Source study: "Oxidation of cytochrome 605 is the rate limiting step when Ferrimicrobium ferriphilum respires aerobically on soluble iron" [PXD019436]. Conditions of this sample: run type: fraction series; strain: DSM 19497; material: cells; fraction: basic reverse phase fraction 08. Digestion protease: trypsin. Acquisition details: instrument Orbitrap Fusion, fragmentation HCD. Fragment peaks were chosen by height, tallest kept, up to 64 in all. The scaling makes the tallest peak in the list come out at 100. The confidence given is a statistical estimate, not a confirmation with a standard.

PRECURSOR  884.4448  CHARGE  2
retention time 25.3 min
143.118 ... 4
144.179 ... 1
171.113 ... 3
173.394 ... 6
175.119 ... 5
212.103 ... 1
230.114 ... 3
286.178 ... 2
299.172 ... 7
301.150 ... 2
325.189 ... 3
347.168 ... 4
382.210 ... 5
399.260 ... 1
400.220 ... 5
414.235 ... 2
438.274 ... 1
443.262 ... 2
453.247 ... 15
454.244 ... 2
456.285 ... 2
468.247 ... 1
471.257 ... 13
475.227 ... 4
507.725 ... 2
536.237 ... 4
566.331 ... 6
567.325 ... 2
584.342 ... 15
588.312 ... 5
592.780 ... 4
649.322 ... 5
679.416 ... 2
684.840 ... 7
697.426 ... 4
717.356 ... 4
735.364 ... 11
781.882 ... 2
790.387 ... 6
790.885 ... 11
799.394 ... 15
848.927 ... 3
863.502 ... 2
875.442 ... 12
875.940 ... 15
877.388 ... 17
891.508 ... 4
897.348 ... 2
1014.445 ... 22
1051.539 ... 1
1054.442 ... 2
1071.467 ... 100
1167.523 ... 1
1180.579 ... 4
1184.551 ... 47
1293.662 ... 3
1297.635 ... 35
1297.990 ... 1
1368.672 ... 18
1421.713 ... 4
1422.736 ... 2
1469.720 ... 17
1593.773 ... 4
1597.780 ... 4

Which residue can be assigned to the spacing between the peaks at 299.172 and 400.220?
Delta = 101.048; match: threonine (T) (residue mass 101.048).

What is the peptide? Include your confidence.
{"AVQTALIGHC[Carbamidomethyl]ELQGN[Deamidated]R": "almost certain"}

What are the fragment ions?
143.118 a2; 171.113 b2; 175.119 y1; 212.103 int QT-H2O; 230.114 int QT; 286.178 int TAL; 299.172 b3; 301.150 int QTA; 347.168 y3; 382.210 b4-H2O; 399.260 int TALI; 400.220 b4; 414.235 int QTAL; 443.262 a5; 453.247 b5-H2O; 471.257 b5; 475.227 y4; 507.725 y8++; 536.237 y9++; 566.331 b6-H2O; 584.342 b6; 588.312 y5; 592.780 y10++; 649.322 y11++; 679.416 b7-H2O; 684.840 y12++; 697.426 b7; 717.356 y6; 735.364 y13++; 790.387 y14-H2O++; 790.885 y14-NH3++; 799.394 y14++; 848.927 y15++; 875.442 p-H2O++; 875.940 p-NH3++; 877.388 y7; 891.508 b9; 1014.445 y8; 1051.539 b10; 1054.442 y9-NH3; 1071.467 y9; 1167.523 y10-NH3; 1180.579 b11; 1184.551 y10; 1293.662 b12; 1297.635 y11; 1368.672 y12; 1421.713 b13; 1469.720 y13; 1593.773 b15; 1597.780 y14